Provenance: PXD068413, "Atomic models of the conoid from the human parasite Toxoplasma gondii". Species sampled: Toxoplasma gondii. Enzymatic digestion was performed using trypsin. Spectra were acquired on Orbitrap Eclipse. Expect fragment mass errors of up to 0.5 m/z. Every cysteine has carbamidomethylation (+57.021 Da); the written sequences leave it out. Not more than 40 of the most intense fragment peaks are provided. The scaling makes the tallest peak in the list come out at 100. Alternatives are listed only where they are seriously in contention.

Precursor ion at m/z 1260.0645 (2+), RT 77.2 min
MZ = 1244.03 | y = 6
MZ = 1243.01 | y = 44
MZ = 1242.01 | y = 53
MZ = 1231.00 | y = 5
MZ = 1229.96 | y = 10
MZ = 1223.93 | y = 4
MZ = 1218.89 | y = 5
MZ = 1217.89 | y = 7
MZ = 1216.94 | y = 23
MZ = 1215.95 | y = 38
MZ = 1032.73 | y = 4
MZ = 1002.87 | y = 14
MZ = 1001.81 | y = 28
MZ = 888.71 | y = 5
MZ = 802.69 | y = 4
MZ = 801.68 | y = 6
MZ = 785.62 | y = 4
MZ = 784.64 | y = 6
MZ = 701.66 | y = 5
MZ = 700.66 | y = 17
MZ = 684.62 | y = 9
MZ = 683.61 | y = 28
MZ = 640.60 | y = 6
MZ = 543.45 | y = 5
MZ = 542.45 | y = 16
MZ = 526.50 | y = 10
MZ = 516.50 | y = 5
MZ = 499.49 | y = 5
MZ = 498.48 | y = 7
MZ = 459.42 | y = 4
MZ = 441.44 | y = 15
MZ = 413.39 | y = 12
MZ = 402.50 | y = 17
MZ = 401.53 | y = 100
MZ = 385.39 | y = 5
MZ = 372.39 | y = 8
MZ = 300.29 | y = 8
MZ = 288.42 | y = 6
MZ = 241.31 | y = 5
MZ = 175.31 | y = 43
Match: INTQYSNMVSDSFPEGGFSDAPR, 0.55; AENSHCETPKFASTEREEGPSR, 0.15
Another sequence also explains some of the peaks.
Observed mass: 2518.114 Da
Peak identities, taking the likeliest candidate:
y1+ 175.31
y15++ 784.64